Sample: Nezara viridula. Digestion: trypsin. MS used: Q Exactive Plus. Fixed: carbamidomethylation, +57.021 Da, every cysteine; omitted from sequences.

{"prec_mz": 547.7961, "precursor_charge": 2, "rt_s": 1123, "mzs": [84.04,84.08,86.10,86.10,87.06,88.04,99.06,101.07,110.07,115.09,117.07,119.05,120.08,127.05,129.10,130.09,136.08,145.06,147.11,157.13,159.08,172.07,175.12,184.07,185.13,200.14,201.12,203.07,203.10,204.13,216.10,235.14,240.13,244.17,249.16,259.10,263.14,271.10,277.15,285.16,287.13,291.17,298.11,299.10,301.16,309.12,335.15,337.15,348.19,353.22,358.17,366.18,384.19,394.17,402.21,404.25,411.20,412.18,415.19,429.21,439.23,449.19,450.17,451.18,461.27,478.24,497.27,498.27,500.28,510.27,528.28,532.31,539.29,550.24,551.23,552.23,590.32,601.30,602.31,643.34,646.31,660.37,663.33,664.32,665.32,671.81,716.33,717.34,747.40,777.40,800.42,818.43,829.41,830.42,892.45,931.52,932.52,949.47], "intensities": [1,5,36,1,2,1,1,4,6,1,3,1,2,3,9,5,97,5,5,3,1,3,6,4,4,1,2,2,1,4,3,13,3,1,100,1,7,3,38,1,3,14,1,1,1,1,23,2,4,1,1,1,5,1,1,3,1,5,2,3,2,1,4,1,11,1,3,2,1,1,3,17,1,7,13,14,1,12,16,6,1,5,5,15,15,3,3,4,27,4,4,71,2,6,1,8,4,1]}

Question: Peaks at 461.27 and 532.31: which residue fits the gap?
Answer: The separation is 71.04, consistent with alanine (A) at residue mass 71.04.

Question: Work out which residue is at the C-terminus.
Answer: Lysine [K].

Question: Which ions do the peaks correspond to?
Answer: 84.04 is imm(Q-NH3), 84.08 is imm(K-NH3), 86.10 is imm(L/I), 101.07 is imm(Q), 129.10 is y(1)-H2O, 130.09 is y(1)-NH3, 136.08 is imm(Y), 147.11 is y(1), 157.13 is internal-LA-CO, 159.08 is internal-AS, 185.13 is internal-LA, 201.12 is internal-LS, 204.13 is y(2), 216.10 is internal-SQ, 249.16 is a(2), 277.15 is b(2), 287.13 is internal-ASQ, 291.17 is y(3), 348.19 is b(3), 358.17 is internal-ASQA, 404.25 is y(4), 461.27 is y(5), 532.31 is y(6), 643.34 is y(7)-NH3, 747.40 is y(8), 800.42 is y(9)-H2O, 818.43 is y(9), 931.52 is y(10)

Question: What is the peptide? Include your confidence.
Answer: YLASQAGLSGK (almost certain, 99%)
Further peaks fit a co-eluting peptide: GSGNLLTNCR (2+), giving 145.06 is b(2), 175.12 is y(1), 335.15 is y(2), 429.21 is b(5), 449.19 is y(3), 550.24 is y(4), 663.33 is y(5)